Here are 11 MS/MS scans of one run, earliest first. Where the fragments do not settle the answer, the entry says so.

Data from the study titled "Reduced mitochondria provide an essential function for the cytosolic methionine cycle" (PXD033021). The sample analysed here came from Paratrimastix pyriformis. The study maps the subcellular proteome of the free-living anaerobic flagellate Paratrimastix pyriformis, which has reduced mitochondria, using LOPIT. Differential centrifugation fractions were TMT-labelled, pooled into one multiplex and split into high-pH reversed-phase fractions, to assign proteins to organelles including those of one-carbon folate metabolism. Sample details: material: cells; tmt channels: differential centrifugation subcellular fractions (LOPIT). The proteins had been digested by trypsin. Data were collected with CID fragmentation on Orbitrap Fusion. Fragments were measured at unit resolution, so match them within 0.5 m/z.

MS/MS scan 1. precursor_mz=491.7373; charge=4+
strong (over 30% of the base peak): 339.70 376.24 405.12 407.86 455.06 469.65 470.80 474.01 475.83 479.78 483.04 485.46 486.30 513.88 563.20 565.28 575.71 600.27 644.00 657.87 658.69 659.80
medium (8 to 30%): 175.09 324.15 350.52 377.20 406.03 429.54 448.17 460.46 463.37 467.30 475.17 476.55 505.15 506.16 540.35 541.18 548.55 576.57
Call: (tmt)-DVPHPYPN(deam)NHDWSR
Conf.: very likely, 90%
Alternatives: (tmt)-DVPHPYPNN(deam)HDWSR [long shot, 10%]
Assigned peaks, assuming the first: 175.09 (y1), 448.17 (y3), 563.20 (y4), 513.88 (y8(2+)), 644.00 (y10(2+)), 541.18 (b3), 339.70 (b4(2+)), 575.71 (b8(2+))

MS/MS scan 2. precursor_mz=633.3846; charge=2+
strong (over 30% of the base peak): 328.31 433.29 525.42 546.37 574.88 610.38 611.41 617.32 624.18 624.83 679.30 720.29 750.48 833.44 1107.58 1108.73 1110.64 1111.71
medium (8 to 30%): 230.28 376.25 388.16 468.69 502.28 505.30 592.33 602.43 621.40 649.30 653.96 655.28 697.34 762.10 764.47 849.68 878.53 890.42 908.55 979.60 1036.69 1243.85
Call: (tmt)-GTNFALGK(tmt)
Conf.: near certain, 99%
Assigned peaks: 376.25 (y1), 433.29 (y2), 546.37 (y3), 617.32 (y4), 764.47 (y5), 878.53 (y6), 979.60 (y7), 388.16 (b2), 502.28 (b3), 649.30 (b4), 720.29 (b5), 833.44 (b6), 890.42 (b7), 624.83 (parent-18(2+))

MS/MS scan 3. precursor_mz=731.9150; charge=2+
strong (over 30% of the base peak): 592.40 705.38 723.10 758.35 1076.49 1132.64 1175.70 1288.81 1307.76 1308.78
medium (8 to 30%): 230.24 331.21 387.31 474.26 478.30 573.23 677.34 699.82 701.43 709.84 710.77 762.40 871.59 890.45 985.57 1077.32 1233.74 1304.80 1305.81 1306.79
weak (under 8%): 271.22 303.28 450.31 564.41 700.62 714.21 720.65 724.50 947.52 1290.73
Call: (tmt)-TFNIGQGEVIR
Conf.: near certain, 99%
Assigned peaks: 387.31 (y3), 573.23 (y5), 701.43 (y6), 758.35 (y7), 871.59 (y8), 985.57 (y9), 1132.64 (y10), 331.21 (b1), 478.30 (b2), 592.40 (b3), 705.38 (b4), 762.40 (b5), 890.45 (b6), 947.52 (b7), 1076.49 (b8), 1175.70 (b9), 1288.81 (b10), 271.22 (y2-17), 303.28 (a1), 450.31 (a2), 564.41 (a3), 677.34 (a4), 723.10 (parent-18(2+)), 1077.32 (b8 iso1)

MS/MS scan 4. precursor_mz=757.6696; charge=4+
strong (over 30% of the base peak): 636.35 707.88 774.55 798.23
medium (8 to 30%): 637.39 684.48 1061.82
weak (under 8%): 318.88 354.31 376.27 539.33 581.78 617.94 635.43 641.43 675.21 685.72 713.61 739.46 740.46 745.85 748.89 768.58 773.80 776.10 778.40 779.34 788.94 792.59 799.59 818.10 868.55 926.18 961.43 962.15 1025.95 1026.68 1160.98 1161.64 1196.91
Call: (tmt)-VC(cam)PHAVIRPYLVTDAEAQAAPYK(tmt)
Conf.: near certain, 99%
Assigned peaks: 376.27 (y1), 539.33 (y2), 636.35 (y3), 318.88 (y3(2+)), 778.40 (y5), 581.78 (b8(2+)), 818.10 (b12(2+)), 926.18 (b14(2+)), 961.43 (b15(2+)), 1025.95 (b16(2+)), 684.48 (b16(3+)), 1061.82 (b17(2+)), 774.55 (b19(3+)), 1196.91 (b20(2+)), 798.23 (b20(3+)), 637.39 (y3 iso1), 779.34 (y5 iso1)

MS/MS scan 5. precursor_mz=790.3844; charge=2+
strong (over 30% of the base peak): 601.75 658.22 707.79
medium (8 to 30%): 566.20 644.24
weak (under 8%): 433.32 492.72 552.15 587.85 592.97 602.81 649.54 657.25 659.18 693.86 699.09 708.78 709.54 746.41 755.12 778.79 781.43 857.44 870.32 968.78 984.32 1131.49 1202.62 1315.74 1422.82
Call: (tmt)-ADSHDDNFAIVF
Conf.: near certain, 99%
Assigned peaks: 566.20 (b8(2+)), 1202.62 (b9), 601.75 (b9(2+)), 1315.74 (b10), 658.22 (b10(2+)), 707.79 (b11(2+)), 649.54 (b10-18(2+)), 699.09 (b11-18(2+)), 781.43 (parent-18(2+))

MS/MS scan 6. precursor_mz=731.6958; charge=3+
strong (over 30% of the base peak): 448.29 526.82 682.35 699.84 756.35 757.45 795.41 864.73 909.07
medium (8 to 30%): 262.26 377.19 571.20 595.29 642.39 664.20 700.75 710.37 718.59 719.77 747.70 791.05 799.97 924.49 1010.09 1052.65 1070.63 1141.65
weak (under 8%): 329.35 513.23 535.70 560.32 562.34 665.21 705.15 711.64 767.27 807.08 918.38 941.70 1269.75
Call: (tmt)-IWLDPSEAQEISM(ox)AN(deam)SR
Conf.: very likely, 95%
Assigned peaks: 262.26 (y2), 377.19 (y3), 448.29 (y4), 595.29 (y5), 682.35 (y6), 795.41 (y7), 924.49 (y8), 526.82 (y9(2+)), 642.39 (b3), 757.45 (b4), 941.70 (b6), 1070.63 (b7), 1141.65 (b8), 571.20 (b8(2+)), 1269.75 (b9), 699.84 (b10(2+)), 756.35 (b11(2+)), 799.97 (b12(2+)), 909.07 (b14(2+)), 1010.09 (b16(2+)), 747.70 (b11-18(2+)), 791.05 (b12-18(2+)), 864.73 (b13-18(2+)), 1052.65 (b7-18 or y9)

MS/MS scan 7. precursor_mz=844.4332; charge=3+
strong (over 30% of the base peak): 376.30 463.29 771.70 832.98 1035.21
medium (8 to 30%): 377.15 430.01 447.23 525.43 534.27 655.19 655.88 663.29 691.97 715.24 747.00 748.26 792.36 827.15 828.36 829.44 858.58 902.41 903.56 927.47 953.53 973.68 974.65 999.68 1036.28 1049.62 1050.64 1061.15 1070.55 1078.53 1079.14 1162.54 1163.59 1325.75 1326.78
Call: (tmt)-ESDIDLFLYGLN(deam)EEEASK(tmt)
Conf.: near certain, 98%
Assigned peaks: 376.30 (y1), 463.29 (y2), 534.27 (y3), 663.29 (y4), 792.36 (y5), 902.41 (b6), 1049.62 (b7), 1162.54 (b8), 1325.75 (b9), 691.97 (b10(2+)), 748.26 (b11(2+)), 999.68 (b15(2+)), 1035.21 (b16(2+)), 377.15 (y1 iso1), 903.56 (b6 iso1), 1050.64 (b7 iso1), 1163.59 (b8 iso1)

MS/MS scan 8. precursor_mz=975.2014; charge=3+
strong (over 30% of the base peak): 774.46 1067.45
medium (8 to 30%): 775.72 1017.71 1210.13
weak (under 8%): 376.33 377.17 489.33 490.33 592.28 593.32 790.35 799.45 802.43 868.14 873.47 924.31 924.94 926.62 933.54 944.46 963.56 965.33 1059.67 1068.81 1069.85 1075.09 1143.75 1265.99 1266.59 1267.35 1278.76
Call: (tmt)-FSQPLYQANPVEM(ox)LDAVPGMIK(tmt) selected as M+1
Conf.: very likely, 85%
Assigned peaks: 376.33 (y1), 489.33 (y2), 774.46 (y5), 873.47 (y6), 490.33 (y2 iso1)

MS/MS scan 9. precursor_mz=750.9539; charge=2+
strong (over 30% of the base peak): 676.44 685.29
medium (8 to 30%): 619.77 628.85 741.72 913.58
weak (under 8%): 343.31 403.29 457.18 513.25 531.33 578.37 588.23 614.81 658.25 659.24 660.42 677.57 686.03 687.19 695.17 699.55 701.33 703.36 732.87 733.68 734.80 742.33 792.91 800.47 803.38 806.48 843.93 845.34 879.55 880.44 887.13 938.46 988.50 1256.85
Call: (tmt)-FVNPLLGQGTIL
Conf.: very likely, 90%
Assigned peaks: 403.29 (y4), 531.33 (y5), 588.23 (y6), 701.33 (y7), 687.19 (b4), 800.47 (b5), 913.58 (b6), 1256.85 (b10), 513.25 (y5-18), 741.72 (parent-18(2+))

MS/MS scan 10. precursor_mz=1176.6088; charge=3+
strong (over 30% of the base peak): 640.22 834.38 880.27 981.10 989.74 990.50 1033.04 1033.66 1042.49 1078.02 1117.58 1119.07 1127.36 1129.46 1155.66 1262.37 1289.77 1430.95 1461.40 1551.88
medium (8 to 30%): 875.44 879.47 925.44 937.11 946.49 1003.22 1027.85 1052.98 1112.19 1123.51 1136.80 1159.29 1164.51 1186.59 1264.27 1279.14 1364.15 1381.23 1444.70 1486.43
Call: (tmt)-FLYLLAGQC(cam)PASPDNESDPLPSC(cam)LLYK(tmt) selected as M+1
Conf.: toss-up, 55%
Alternatives: (tmt)-FLYLLAGQC(cam)PASPDN(deam)ESDPLPSC(cam)LLYK(tmt) [long shot, 5%]
Assigned peaks, assuming the first: 925.44 (y5), 1381.23 (y23(2+)), 879.47 (b5), 1117.58 (b8-18)

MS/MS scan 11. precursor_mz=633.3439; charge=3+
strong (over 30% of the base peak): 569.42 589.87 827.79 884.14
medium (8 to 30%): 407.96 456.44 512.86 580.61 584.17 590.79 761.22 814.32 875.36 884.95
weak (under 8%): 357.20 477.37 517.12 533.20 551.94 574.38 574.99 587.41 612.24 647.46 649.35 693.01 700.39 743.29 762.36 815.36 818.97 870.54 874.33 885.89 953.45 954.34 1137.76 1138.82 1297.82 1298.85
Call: (tmt)-ELDINPLLC(cam)SPDGIL
Conf.: very likely, 90%
Assigned peaks: 761.22 (y7), 874.33 (y8), 587.41 (b3), 700.39 (b4), 814.32 (b5), 407.96 (b5(2+)), 456.44 (b6(2+)), 512.86 (b7(2+)), 1137.76 (b8), 569.42 (b8(2+)), 649.35 (b9(2+)), 693.01 (b10(2+)), 827.79 (b13(2+)), 884.14 (b14(2+)), 584.17 (y6-17), 743.29 (y7-18), 875.36 (b14-18(2+) or b14-17(2+)), 762.36 (y7 iso1), 815.36 (b5 iso1)